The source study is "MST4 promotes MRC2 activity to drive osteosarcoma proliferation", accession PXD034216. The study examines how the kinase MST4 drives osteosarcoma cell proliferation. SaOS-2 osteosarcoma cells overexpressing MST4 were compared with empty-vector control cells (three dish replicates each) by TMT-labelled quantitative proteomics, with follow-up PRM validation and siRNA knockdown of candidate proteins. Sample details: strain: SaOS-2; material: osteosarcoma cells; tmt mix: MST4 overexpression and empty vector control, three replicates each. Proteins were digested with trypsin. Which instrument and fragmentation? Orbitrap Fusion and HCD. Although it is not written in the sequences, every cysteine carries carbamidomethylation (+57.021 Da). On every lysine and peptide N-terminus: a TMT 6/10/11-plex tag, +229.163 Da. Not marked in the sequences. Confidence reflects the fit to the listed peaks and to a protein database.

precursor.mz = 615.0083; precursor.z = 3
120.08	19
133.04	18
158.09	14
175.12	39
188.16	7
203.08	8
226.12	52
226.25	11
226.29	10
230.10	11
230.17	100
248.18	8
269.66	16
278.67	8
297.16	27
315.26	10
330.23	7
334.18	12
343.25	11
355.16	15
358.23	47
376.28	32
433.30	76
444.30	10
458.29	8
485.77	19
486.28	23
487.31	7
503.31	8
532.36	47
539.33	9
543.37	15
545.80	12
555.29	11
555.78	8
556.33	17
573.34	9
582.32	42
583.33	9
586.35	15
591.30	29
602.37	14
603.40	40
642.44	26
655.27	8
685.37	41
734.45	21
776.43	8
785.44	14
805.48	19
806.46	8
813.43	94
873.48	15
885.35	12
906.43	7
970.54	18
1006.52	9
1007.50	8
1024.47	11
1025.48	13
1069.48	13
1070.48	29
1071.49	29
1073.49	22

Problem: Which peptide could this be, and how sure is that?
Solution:
* QPTEQPQAMAVGK, 99%

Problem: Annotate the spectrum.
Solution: intact tag at 230.17; int(PQA) at 297.16; a1 at 330.23; int(EQP) at 355.16; b1 at 358.23; y1 at 376.28; y2 at 433.30; y3 at 532.36; b3 at 556.33; y4 at 603.40; b4 at 685.37; y5 at 734.45; y6 at 805.48; b5 at 813.43

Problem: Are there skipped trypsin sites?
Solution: Zero.

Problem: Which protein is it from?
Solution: Unconventional myosin-IXb (MYO9B, Q13459), residues 1217 to 1229.

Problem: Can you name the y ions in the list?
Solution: y1, y2, y3, y4, y5 and y6.